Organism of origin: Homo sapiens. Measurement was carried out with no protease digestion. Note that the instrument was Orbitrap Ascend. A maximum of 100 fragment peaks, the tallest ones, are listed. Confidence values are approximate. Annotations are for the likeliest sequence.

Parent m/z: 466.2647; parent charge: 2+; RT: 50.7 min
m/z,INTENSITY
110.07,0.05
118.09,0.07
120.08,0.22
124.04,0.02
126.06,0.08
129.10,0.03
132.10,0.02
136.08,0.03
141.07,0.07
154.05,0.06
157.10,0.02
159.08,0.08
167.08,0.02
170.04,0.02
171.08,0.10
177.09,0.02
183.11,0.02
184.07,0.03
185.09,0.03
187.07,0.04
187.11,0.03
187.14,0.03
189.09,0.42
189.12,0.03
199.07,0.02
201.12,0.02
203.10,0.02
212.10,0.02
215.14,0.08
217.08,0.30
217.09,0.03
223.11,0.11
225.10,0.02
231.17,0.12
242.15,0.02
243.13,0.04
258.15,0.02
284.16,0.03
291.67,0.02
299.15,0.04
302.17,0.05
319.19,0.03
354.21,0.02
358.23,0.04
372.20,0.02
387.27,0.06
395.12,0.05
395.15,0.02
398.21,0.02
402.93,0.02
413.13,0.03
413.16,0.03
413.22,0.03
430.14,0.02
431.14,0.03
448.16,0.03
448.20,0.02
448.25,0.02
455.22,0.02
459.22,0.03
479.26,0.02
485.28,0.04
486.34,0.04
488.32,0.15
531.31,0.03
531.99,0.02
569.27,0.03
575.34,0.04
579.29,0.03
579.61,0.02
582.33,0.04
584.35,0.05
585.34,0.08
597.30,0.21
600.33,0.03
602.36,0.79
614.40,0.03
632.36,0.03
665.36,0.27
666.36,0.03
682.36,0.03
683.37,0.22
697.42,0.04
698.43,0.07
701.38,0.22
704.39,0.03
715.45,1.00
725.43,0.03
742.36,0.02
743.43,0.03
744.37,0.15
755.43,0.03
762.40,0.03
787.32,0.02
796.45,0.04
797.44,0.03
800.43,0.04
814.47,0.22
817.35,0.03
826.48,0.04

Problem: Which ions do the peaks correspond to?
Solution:
| m/z | ion |
|---|---|
| 715.45 | y(6) |
| 602.36 | y(5) |
| 189.09 | a(2) |
| 217.08 | b(2) |
| 488.32 | y(4) |
| 231.17 | y(2) |
| 215.14 | EI-CO internal |
| 585.34 | y(5)-NH3 |
| 698.43 | y(6)-NH3 |
| 387.27 | y(3) |
| 584.35 | y(5)-H2O |
| 302.17 | a(3) |
| 826.48 | y(7)-H2O |
| 800.43 | b(7) |
| 358.23 | y(6) 2+ |
| 485.28 | INTR internal |
| 243.13 | EI internal |
| 199.07 | b(2)-H2O |
| 132.10 | y(1) |
| 372.20 | NTR internal |

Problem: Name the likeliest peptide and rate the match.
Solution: SEINTRVI (0.99)